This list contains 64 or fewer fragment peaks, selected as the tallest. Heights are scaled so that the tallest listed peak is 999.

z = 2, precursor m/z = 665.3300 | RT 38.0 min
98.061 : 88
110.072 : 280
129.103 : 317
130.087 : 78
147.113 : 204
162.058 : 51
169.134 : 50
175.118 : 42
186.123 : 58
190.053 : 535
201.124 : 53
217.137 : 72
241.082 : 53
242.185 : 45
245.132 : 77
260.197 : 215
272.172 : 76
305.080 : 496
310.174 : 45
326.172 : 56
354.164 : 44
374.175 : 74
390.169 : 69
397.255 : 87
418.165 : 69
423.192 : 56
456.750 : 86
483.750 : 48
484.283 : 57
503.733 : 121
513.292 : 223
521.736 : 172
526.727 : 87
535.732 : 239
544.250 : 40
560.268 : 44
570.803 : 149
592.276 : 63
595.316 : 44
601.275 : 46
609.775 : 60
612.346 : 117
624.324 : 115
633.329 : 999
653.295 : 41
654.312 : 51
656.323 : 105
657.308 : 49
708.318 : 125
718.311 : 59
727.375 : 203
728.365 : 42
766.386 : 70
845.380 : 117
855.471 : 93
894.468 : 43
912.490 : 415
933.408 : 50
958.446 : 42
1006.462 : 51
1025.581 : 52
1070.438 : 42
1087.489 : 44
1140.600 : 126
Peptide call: (+42.01)-M(+15.99)DLGKDQSHLK
Confidence in the match: secure
Modifications: acetylation on the N-terminus and oxidation on M1 | Elemental formula: C55H92N16O20S | Precursor error: +4.5 ppm | Source protein: Hemogen (HEMGN, Q9BXL5) | Protein's organism: Homo sapiens | Observed mass: 1328.645 Da | Order taken from the database: none
What each peak is:
98.061 : 88 ?
110.072 : 280 Imm-H
129.103 : 317 y1-H2O
130.087 : 78 y1-NH3
147.113 : 204 y1
162.058 : 51 a1
169.134 : 50 ?
175.118 : 42 ?
186.123 : 58 GK internal
190.053 : 535 b1
201.124 : 53 ?
217.137 : 72 ?
241.082 : 53 b2-CH4SO
242.185 : 45 y2-H2O
245.132 : 77 ?
260.197 : 215 y2
272.172 : 76 ?
305.080 : 496 b2
310.174 : 45 ?
326.172 : 56 ?
354.164 : 44 b3-CH4SO
374.175 : 74 ?
390.169 : 69 a3
397.255 : 87 y3
418.165 : 69 b3
423.192 : 56 ?
456.750 : 86 y8++
483.750 : 48 ?
484.283 : 57 y4
503.733 : 121 ?
513.292 : 223 y9++
521.736 : 172 ?
526.727 : 87 b9-H2O++
535.732 : 239 b9++
544.250 : 40 ?
560.268 : 44 ?
570.803 : 149 y10++
592.276 : 63 b10++
595.316 : 44 y5-NH3
601.275 : 46 ?
609.775 : 60 ?
612.346 : 117 y5
624.324 : 115 ?
633.329 : 999 p-CH4SO++
653.295 : 41 ?
654.312 : 51 b6-CH4SO
656.323 : 105 p-H2O++
657.308 : 49 ?
708.318 : 125 ?
718.311 : 59 b6
727.375 : 203 y6
728.365 : 42 ?
766.386 : 70 ?
845.380 : 117 ?
855.471 : 93 y7
894.468 : 43 ?
912.490 : 415 y8
933.408 : 50 b8
958.446 : 42 ?
1006.462 : 51 b9-CH4SO
1025.581 : 52 y9
1070.438 : 42 ?
1087.489 : 44 ?
1140.600 : 126 y10

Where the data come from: Sample organism: Homo sapiens. The sample: material: cord blood-derived erythroid cells; fraction: SCX fraction 2; method: Q Exactive, label-free. Cleaved with trypsin. MS/MS fragmentation: HCD.